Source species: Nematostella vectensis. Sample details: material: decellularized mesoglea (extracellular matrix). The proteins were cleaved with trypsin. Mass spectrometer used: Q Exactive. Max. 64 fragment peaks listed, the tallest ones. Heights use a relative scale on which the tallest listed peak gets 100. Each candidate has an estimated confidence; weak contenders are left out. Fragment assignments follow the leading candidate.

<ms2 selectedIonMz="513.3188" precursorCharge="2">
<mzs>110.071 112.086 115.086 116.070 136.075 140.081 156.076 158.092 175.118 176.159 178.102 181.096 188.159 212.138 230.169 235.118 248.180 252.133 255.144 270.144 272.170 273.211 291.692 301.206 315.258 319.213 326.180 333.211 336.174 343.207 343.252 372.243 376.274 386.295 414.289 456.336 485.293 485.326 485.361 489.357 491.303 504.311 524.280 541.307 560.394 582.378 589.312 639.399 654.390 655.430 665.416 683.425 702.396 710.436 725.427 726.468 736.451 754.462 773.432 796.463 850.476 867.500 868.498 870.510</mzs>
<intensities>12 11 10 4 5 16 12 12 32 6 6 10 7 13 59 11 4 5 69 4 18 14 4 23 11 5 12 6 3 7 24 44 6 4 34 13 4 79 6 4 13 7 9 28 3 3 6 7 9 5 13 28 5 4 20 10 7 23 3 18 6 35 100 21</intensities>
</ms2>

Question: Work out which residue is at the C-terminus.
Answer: R, that is, arginine.

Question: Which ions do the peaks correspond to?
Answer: y1 +R 175.118, y2 +P 272.170, y3 +A 343.207, y5 +PT 541.307, y6 +L 654.390, y7 +A 725.427, b1 +[TMT6plex]-A 301.206, b2 +A 372.243, b3 +L 485.326, b4 +P 582.378, b5 +T 683.425, b6 +A 754.462, y1-NH3 158.092, y2-NH3 255.144, y3-NH3 326.180, y5-NH3 524.280, b5-H2O 665.416, b6-H2O 736.451, a1 273.211, a5 655.430, a6 726.468, parent-H2O++ 504.311, internal PTA-H2O 252.133, internal PTA 270.144, imm(R-NH3) 112.086, tag ion 230.169

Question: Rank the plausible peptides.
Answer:
1) [TMT6plex]-AALPTAPR, 99%

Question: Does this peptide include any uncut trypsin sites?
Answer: Count: 0.

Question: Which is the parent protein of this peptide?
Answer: RRM domain-containing protein (NEMVEDRAFT_v1g238031, A7RG78), residues 78 to 85.

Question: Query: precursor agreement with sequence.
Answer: Compared with the calculated m/z (513.3189), the error amounts to -0.2 ppm.

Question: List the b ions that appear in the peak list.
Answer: b1, b2, b3, b4, b5 and b6.